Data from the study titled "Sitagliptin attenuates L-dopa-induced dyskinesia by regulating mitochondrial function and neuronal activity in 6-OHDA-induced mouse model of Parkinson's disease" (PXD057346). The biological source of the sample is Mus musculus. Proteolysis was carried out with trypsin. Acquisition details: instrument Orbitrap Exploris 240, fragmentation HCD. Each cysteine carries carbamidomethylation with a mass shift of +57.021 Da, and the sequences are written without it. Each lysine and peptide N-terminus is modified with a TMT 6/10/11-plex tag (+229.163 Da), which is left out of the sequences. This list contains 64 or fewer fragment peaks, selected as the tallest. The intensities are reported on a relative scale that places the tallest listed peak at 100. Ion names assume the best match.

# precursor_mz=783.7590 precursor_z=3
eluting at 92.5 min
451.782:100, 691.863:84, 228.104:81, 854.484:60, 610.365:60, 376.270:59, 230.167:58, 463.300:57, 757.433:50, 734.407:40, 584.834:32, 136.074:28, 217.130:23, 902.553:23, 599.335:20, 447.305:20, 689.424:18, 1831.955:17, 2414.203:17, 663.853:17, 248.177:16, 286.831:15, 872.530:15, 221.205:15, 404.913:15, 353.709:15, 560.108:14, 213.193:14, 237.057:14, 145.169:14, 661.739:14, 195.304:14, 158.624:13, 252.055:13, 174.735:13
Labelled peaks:
b4++: 451.782
b8++: 691.863
y5+: 854.484
y3+: 610.365
y1+: 376.270
whole tag: 230.167
y2+: 463.300
y4+: 757.433
Imm-Y: 136.074
b4+: 902.553
Rank 1: LKSDMYEGLPFFSK
Assignment confidence: 90%
PTMs: only the fixed ones | Calculated monoisotopic mass: 2348.3059 Da | Precursor error: -21.6 ppm | Explained intensity: 54% | Cleavages seen: 7 of 13 | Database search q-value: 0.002 | Source protein: Calcium-independent phospholipase A2-gamma (Pnpla8, Q8K1N1) | Location: 762-775